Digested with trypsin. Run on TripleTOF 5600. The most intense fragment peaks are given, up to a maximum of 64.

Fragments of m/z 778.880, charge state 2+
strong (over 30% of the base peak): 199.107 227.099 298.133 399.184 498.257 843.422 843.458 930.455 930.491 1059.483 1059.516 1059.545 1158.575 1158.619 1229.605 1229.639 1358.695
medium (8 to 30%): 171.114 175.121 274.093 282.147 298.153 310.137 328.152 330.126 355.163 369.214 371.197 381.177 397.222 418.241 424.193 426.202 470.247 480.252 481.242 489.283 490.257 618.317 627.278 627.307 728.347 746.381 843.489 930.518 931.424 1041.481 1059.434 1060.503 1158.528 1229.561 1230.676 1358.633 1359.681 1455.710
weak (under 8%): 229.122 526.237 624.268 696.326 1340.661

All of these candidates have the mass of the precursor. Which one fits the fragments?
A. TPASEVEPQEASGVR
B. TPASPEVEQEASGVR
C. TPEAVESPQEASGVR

Option C, TPEAVESPQEASGVR. Matched b and y ions: 10 for A, 9 for B and 18 for C.

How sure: secure, 99%
Assigned peaks:
171.114,a2
175.121,y1
199.107,b2
310.137,b3-H2O
328.152,b3
355.163,internal PQE
381.177,b4-H2O
399.184,b4
418.241,y4
480.252,b5-H2O
489.283,y5
498.257,b5
618.317,y6
627.307,b6
696.326,b7-H2O
728.347,y14²⁺
746.381,y7
843.422,y8
930.455,y9
1041.481,y10-H2O
1059.516,y10
1158.575,y11
1229.605,y12
1340.661,y13-H2O
1358.633,y13
1455.710,y14